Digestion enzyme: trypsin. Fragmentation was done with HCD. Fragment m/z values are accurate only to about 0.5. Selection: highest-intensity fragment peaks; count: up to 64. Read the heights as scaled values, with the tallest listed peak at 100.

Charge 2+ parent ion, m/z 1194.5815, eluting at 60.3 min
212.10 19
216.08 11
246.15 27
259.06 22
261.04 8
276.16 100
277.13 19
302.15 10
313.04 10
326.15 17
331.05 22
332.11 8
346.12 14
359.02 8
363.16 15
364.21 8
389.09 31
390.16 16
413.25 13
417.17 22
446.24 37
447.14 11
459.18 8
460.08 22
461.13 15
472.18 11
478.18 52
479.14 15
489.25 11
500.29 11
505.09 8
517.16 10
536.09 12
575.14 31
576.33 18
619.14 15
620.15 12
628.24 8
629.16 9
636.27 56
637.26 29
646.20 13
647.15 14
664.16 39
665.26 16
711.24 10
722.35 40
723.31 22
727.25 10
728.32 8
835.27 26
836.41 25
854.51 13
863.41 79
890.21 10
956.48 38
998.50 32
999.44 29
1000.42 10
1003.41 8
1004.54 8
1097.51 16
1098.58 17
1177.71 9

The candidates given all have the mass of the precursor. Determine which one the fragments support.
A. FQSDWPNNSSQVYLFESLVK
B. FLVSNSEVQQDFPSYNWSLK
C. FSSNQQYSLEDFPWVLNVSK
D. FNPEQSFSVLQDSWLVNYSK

A fits best. Compare the matched b and y ions: 14 for A, 5 for B, 1 for C and 3 for D.

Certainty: 99%
Annotation:
246.15,y2
446.24,y4
575.14,y5
722.35,y6
998.50,y8
1097.51,y9
863.41,y15++
956.48,y16++
276.16,b2
363.16,b3
478.18,b4
664.16,b5
259.06,b2-NH3
346.12,b3-NH3
460.08,b4-H2O
646.20,b5-H2O
647.15,b5-NH3
636.27,a5
447.14,y4 M+1
479.14,b4 M+1
665.26,b5 M+1
723.31,y6 M+1